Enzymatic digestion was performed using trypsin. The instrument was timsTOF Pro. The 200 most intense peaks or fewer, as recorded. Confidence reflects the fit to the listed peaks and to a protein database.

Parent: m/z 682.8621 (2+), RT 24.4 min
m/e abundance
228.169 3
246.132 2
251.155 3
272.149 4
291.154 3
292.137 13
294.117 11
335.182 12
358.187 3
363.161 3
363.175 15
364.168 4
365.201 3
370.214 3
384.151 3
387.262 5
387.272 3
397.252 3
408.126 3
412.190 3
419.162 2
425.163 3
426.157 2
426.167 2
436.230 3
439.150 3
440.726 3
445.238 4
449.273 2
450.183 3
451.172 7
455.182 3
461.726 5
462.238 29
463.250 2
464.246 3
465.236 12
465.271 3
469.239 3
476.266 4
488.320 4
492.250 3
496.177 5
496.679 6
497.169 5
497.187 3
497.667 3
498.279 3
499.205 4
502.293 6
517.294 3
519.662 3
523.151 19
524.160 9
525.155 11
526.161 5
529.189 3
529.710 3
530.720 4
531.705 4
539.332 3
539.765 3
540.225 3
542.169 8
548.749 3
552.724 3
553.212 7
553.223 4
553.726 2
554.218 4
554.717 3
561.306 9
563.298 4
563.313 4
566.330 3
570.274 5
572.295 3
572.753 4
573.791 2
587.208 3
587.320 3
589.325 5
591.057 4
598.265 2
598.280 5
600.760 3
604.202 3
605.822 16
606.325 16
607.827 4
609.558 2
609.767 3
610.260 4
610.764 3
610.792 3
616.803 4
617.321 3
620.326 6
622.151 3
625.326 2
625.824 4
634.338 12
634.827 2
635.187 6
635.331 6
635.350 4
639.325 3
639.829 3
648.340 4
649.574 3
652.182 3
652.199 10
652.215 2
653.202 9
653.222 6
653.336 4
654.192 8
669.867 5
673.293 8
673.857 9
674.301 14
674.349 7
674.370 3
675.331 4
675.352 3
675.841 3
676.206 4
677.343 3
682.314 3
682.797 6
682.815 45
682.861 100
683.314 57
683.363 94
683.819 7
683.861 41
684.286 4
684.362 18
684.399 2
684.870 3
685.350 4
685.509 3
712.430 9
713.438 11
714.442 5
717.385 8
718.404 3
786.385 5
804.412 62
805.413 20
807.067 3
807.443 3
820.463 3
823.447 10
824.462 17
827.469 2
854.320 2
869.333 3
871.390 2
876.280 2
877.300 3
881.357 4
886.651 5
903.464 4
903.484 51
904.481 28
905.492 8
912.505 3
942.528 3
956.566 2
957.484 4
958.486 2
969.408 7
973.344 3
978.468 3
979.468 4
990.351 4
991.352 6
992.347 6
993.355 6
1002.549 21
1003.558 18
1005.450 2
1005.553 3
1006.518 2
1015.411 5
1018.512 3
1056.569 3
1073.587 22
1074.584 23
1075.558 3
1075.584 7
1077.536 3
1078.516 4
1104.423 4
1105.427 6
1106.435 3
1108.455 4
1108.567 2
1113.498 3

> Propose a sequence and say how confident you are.
- PGHAVVSQSDVLR (prob. 99%)

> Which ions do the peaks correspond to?
272.149 = b6-18^2, 292.137 = b3, 335.182 = a4, 363.175 = b4, 387.272 = y3, 462.238 = b5, 502.293 = y4, 561.306 = b6, 572.295 = y5-17, 589.325 = y5, 605.822 = y11^2, 606.325 = y11^2 13C, 625.326 = y12-18^2, 625.824 = y12-17^2, 634.338 = y12^2, 648.340 = b7, 673.857 = precursor-18^2, 674.349 = precursor-17^2, 682.861 = precursor^2, 683.363 = precursor^2 13C, 683.861 = precursor^2 13C2, 684.362 = precursor^2 13C3, 717.385 = y6, 804.412 = y7, 805.413 = y7 13C, 903.484 = y8, 904.481 = y8 13C, 905.492 = y8 13C2, 978.468 = b10, 1002.549 = y9, 1003.558 = y9 13C, 1056.569 = y10-17, 1073.587 = y10, 1074.584 = y10 13C, 1075.584 = y10 13C2, 1077.536 = b11

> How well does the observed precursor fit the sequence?
Expected m/z 682.8677; deviation -8.2 ppm.